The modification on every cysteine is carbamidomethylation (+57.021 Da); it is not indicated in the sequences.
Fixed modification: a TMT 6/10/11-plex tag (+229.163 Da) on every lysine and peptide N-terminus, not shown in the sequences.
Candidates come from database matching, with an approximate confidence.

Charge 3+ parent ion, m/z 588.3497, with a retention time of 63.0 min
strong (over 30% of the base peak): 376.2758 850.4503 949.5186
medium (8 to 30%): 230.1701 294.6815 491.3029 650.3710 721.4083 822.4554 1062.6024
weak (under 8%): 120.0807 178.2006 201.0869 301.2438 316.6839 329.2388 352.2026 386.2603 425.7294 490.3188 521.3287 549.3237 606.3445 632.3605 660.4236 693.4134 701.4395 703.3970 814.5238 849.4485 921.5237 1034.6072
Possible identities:
1) VGYTAEVLLPDK: 99%
Molecular formula: C76[13C]8H137N15[15N]2O23 | Mass error: -0.5 ppm | Bond coverage: 11 of 11 | Protein match: SEC14-like protein 4 (Sec14l4, Q8R0F9) | Organism: Mus musculus | Stretches of unproven order: none
Peak assignments:
m/z 201.09: AE internal
m/z 230.17: cleaved tag
m/z 294.68: y_3++
m/z 301.24: a_1+
m/z 329.24: b_1+
m/z 376.28: y_1+
m/z 386.26: b_2+
m/z 491.30: y_2+
m/z 521.33: a_3+
m/z 549.32: b_3+
m/z 632.36: b_4-H2O+
m/z 650.37: b_4+
m/z 693.41: a_5+
m/z 701.44: y_4+
m/z 703.40: b_5-H2O+
m/z 721.41: b_5+
m/z 814.52: y_5+
m/z 822.46: a_6+
m/z 850.45: b_6+
m/z 921.52: a_7+
m/z 949.52: b_7+
m/z 1034.61: a_8+
m/z 1062.60: b_8+

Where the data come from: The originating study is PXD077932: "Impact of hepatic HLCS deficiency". Organism(s): Mus musculus. Recorded for this sample: run type: fraction series; material: liver; genotype: Hlcs floxed; time: 24 h fasted; tmt mix: eGFP-injected control and iCre-injected Hlcs liver knockout; fraction: 7. Proteolysis was carried out with trypsin. Precursors were fragmented using HCD; instrument: Orbitrap Fusion Lumos.